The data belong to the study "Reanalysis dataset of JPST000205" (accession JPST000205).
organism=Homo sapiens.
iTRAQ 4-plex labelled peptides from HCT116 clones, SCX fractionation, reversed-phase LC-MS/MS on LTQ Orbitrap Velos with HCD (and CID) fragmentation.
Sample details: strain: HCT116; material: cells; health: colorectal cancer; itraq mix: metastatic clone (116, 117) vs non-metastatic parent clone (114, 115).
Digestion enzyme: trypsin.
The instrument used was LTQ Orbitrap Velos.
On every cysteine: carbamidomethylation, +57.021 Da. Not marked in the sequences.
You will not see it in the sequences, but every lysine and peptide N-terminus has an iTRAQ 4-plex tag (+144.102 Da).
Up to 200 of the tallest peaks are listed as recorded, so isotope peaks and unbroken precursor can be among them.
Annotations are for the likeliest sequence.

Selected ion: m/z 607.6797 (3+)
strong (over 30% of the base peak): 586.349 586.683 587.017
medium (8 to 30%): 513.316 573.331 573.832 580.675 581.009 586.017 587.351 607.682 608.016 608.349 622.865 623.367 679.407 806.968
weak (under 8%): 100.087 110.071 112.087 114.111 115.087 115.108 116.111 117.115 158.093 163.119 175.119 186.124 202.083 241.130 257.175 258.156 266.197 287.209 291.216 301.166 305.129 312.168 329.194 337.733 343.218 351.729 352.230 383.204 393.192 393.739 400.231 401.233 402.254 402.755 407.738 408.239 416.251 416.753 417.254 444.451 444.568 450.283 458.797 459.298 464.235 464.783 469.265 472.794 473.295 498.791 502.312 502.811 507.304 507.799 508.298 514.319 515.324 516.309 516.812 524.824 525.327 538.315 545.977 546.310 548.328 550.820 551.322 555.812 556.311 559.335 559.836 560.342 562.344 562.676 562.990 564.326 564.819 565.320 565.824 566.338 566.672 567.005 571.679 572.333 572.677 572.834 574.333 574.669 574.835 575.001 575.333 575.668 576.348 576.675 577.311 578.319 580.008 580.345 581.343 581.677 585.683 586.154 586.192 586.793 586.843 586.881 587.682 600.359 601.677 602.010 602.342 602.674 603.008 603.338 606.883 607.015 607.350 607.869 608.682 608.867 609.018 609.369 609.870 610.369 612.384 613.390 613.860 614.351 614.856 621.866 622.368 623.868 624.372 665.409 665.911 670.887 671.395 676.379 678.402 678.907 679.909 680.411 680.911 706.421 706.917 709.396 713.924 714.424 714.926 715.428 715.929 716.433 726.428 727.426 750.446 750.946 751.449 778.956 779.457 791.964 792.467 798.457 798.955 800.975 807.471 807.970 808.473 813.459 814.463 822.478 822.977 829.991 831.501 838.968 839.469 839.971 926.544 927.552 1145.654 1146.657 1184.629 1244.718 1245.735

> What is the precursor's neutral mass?
That works out to 1820.017 Da: (m/z − 1.00728) × 3.

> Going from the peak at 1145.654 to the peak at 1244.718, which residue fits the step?
gap=99.064; residue=valine (V); residue mass=99.068

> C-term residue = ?
It is arginine (R).

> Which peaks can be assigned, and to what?
m/z 175.119: y1
m/z 393.192: y3
m/z 464.235: y4
m/z 577.311: y5
m/z 676.379: y6
m/z 287.209: b2++
m/z 351.729: b3++
m/z 831.501: b4
m/z 416.251: b4++
m/z 472.794: b5++
m/z 516.309: b6++
m/z 1145.654: b7
m/z 573.331: b7++
m/z 1244.718: b8
m/z 622.865: b8++
m/z 679.407: b9++
m/z 714.926: b10++
m/z 750.446: b11++
m/z 158.093: y1-NH3
m/z 258.156: y2-CH4SO
m/z 305.129: y2-NH3
m/z 329.194: y3-CH4SO
m/z 400.231: y4-CH4SO
m/z 513.316: y5-CH4SO
m/z 612.384: y6-CH4SO
m/z 726.428: y7-CH4SO
m/z 813.459: y8-CH4SO
m/z 926.544: y9-CH4SO
m/z 1184.629: y11-CH4SO
m/z 343.218: b3-NH3++
m/z 407.738: b4-NH3++
m/z 507.304: b6-H2O++
m/z 507.799: b6-NH3++
m/z 564.326: b7-H2O++
m/z 564.819: b7-NH3++
m/z 613.860: b8-H2O++
m/z 614.351: b8-NH3++
m/z 586.349: prec-CH4SO+++
m/z 601.677: prec-H2O+++
m/z 602.010: prec-NH3+++
m/z 607.682: prec+++
m/z 112.087: immonium R-NH3
m/z 114.111: tag reporter
m/z 115.108: tag reporter
m/z 116.111: tag reporter
m/z 117.115: tag reporter
m/z 352.230: b3++ isotope
m/z 401.233: y4-CH4SO isotope
m/z 408.239: b4-NH3++ isotope
m/z 416.753: b4++ isotope
m/z 417.254: b4++ 2nd isotope
m/z 473.295: b5++ isotope
m/z 508.298: b6-NH3++ isotope
m/z 514.319: y5-CH4SO isotope
m/z 515.324: y5-CH4SO 2nd isotope
m/z 516.812: b6++ isotope
m/z 565.320: b7-NH3++ isotope
m/z 565.824: b7-NH3++ 2nd isotope
m/z 573.832: b7++ isotope
m/z 574.333: b7++ 2nd isotope
m/z 574.835: b7++ 3rd isotope
m/z 578.319: y5 isotope
m/z 586.683: prec-CH4SO+++ isotope
m/z 602.342: prec-NH3+++ isotope
m/z 602.674: prec-NH3+++ 2nd isotope
m/z 603.008: prec-NH3+++ 3rd isotope
m/z 608.016: prec+++ isotope
m/z 608.349: prec+++ 2nd isotope
m/z 608.682: prec+++ 3rd isotope
m/z 613.390: y6-CH4SO isotope
m/z 614.856: b8-NH3++ isotope
m/z 623.367: b8++ isotope
m/z 623.868: b8++ 2nd isotope
m/z 624.372: b8++ 3rd isotope
m/z 679.909: b9++ isotope
m/z 680.411: b9++ 2nd isotope
m/z 680.911: b9++ 3rd isotope
m/z 715.428: b10++ isotope
m/z 715.929: b10++ 2nd isotope
m/z 716.433: b10++ 3rd isotope
m/z 727.426: y7-CH4SO isotope
m/z 750.946: b11++ isotope
m/z 751.449: b11++ 2nd isotope
m/z 814.463: y8-CH4SO isotope
m/z 927.552: y9-CH4SO isotope
m/z 1146.657: b7 isotope
m/z 1245.735: b8 isotope

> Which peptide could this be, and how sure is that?
KREELSNVLAAM[+15.9949]R
Confidence: 0.99

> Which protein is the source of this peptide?
Large ribosomal subunit protein eL36 (RPL36, Q9Y3U8), residues 86 to 98.

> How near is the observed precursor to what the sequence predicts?
Error -0.5 ppm vs. calculated m/z 607.6800.